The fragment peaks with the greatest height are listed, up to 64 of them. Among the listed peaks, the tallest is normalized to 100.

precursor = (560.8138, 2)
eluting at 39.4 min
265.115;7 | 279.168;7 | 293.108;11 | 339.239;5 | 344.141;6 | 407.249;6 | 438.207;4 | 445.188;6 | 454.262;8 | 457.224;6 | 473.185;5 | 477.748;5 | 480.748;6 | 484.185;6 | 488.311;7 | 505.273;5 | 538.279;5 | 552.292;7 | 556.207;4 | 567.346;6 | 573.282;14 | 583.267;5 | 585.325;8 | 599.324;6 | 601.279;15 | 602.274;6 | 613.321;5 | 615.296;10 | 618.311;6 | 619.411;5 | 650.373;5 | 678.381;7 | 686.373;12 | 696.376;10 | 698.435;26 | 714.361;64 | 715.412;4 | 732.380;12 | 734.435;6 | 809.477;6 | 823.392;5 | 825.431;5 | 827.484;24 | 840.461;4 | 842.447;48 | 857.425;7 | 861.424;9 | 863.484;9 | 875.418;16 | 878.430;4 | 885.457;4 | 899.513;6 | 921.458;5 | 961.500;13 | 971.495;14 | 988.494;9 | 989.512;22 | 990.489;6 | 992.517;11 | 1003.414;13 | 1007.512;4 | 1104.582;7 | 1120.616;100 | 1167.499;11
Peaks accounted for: {"279.168": "y2", "344.141": "int. EDV", "407.249": "y3", "457.224": "int. EDVL", "473.185": "int. EEDV", "484.185": "b4-H2O", "488.311": "int. VLKF", "552.292": "prec-NH3^2", "573.282": "a5", "583.267": "b5-H2O", "601.279": "b5", "602.274": "b5+i", "619.411": "y5", "686.373": "a6", "714.361": "b6", "734.435": "y6", "825.431": "b7-NH3", "842.447": "b7", "863.484": "y7", "971.495": "b8-H2O", "989.512": "b8", "992.517": "y8", "1120.616": "prec"}
Candidate: KEEDVLKFL
Reliability: 0.99
Mods: none; Monoisotopic mass: 1119.6176 Da; Explained intensity: 54%; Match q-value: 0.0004; Measured neutral mass: 1119.613 Da; Stretches of unproven order: none

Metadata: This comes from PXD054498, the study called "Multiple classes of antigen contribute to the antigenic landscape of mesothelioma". Organism: Homo sapiens. Sample conditions: material: pleural effusion cells; clinical group: epithelioid malignant pleural mesothelioma; extract: HLA class I peptides (W6/32 immunoprecipitation). Enzyme: none (no digestion step). Analysis was carried out on Bruker Daltonics timsTOF series.